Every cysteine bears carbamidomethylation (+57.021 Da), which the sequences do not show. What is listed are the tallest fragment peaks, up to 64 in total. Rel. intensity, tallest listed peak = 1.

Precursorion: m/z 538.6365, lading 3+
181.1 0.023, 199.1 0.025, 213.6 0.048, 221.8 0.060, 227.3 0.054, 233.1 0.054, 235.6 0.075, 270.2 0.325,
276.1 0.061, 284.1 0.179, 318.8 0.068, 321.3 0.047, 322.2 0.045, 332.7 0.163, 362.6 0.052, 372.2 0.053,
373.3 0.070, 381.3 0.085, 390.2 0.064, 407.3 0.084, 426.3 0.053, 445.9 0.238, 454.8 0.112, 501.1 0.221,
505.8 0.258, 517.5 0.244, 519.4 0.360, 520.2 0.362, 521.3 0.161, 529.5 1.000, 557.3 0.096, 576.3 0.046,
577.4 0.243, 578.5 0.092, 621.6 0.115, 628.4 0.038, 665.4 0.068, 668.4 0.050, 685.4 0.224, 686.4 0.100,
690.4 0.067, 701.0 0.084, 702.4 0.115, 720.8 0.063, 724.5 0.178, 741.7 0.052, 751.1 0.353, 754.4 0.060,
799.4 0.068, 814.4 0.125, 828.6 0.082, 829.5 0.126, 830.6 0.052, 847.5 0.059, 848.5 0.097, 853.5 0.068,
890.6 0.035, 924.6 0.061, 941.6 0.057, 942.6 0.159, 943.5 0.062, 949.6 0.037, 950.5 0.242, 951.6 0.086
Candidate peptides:
- LPR(+6)PPPPEM(ox)PESLK(+4) [confident, 99%]
Monoisotopic mass: 1612.8892 Da
Backbone bonds with an ion: 8 of 13
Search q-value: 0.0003
From protein: Solute carrier family 25 member 3 (SLC25A3, Q00325)
Taxon: Homo sapiens
Ions assigned: b5++ at 284.1, b6++ at 332.7, b3 at 373.3, b7++ at 381.3, b8++ at 445.9, y13+++ at 501.1, b9++ at 519.4, y5 at 577.4, y5 isotope at 578.5, y11++ at 621.6, y12++ at 702.4, y6 at 724.5, y13++ at 751.1, y7 at 853.5, b8 at 890.6, y8 at 950.5, y8 isotope at 951.6

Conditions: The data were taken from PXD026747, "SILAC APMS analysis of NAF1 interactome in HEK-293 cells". Species of origin: Homo sapiens. Experimental condition: strain: Flp-In T-REx 293; material: cells; time: 3 h induction. The protein sample was treated with trypsin for digestion. The experiment used LTQ Orbitrap Elite as its mass spectrometer. Fragments were measured at unit resolution, so match them within 0.5 m/z.